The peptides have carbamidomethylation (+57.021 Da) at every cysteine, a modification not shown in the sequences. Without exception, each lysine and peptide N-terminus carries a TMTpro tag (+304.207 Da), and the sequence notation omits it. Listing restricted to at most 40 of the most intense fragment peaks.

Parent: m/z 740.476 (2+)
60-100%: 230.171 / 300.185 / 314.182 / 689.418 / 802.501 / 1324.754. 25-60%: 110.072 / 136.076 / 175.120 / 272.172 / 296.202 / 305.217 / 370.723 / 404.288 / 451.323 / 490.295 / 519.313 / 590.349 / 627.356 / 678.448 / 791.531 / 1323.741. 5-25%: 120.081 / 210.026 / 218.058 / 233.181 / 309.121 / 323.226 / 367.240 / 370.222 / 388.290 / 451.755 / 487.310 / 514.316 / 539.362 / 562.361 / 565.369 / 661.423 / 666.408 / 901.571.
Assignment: VDAVLVQK [99%]
PTMs: only the fixed ones
Monoisotopic mass: 1478.9318 Da
Share of listed intensity explained: 35%
Cleavages seen: 7 of 7
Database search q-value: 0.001
Protein match: Ankyrin repeat domain-containing protein SOWAHB (Sowahb, Q8BZW2)
Position in protein: 513-520
Species: Mus musculus
Stretches of unproven order: none
Ions assigned: y1 at 451.323 | y3 at 678.448 | y4 at 791.531 | b1 at 404.288 | b2 at 519.313 | b3 at 590.349 | b4 at 689.418 | b5 at 802.501 | b6 at 901.571 | y3-NH3 at 661.423 | a3 at 562.361 | tag ion at 305.217

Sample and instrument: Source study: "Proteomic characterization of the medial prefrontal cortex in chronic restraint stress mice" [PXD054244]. Biological source: Mus musculus. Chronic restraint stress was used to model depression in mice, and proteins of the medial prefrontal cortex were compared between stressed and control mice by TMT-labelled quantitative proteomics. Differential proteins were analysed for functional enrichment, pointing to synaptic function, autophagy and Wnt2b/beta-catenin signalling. Sample details: material: medial prefrontal cortex. The protease used was trypsin. Data were collected on Orbitrap Fusion Lumos.